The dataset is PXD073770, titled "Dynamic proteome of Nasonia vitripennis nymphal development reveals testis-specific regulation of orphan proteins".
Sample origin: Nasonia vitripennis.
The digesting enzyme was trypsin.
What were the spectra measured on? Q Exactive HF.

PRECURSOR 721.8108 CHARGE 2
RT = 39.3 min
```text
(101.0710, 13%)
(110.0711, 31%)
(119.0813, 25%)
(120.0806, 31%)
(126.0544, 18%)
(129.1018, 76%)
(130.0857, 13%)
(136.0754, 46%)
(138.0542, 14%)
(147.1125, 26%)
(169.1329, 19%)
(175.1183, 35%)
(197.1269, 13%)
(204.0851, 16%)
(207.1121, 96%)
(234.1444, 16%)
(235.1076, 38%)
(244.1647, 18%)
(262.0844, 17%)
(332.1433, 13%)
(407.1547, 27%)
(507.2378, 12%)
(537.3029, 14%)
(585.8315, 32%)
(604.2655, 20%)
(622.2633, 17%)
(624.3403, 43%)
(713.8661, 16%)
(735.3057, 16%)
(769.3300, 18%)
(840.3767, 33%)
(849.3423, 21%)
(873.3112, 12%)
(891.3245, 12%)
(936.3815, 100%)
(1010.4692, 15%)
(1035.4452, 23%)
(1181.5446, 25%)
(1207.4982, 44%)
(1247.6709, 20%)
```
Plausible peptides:
1) TC[Carbamidomethyl]GNGLAFDASDSK - fairly confident
Modifications: carbamidomethylation on C2
Bond coverage: 8 of 13
Peak annotations: {"120.0806": "imm. F", "129.1018": "y1-H2O", "130.0857": "y1-NH3", "147.1125": "y1", "234.1444": "y2", "262.0844": "b2", "332.1433": "y3-NH3", "507.2378": "y5", "604.2655": "y6-H2O", "622.2633": "y6", "769.3300": "y7", "840.3767": "y8", "936.3815": "b9", "1010.4692": "y10", "1181.5446": "y12"}